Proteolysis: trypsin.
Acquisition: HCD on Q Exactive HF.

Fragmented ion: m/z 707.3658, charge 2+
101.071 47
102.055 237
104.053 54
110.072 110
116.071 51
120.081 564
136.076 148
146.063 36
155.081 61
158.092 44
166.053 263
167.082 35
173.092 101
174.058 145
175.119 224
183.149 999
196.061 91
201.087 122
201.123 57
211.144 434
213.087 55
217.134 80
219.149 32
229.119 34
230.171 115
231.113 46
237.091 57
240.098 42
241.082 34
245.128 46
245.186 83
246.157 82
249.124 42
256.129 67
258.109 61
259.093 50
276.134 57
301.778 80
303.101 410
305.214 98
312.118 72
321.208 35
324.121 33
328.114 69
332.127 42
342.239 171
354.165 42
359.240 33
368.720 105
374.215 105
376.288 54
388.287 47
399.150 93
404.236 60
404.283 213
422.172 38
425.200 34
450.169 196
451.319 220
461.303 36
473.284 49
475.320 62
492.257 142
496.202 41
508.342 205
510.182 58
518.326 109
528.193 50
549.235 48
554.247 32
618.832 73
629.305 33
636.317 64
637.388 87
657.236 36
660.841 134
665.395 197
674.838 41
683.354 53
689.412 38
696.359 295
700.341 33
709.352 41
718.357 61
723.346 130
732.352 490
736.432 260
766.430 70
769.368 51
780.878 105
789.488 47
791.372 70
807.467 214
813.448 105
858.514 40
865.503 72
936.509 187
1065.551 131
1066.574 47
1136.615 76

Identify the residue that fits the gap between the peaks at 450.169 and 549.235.
For a gap of 99.066, the match is valine (V), with residue mass 99.068.

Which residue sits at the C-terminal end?
K, lysine.

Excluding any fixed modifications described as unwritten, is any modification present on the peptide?
Yep: acetylation on the N-terminus and a TMTpro tag on K9.

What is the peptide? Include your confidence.
(ac)-MEFVVEEGK(tmtpro), 0.99

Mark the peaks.
- imm. E, 102.055
- imm. M, 104.053
- imm. F, 120.081
- a1+, 146.063
- b1+, 174.058
- b2+, 303.101
- whole tag, 305.214
- a3+, 422.172
- b3+, 450.169
- y1+, 451.319
- y2+, 508.342
- b4+, 549.235
- y3+, 637.388
- y4+, 766.430
- y5+, 865.503

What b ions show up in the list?
b1, b2, b3 and b4.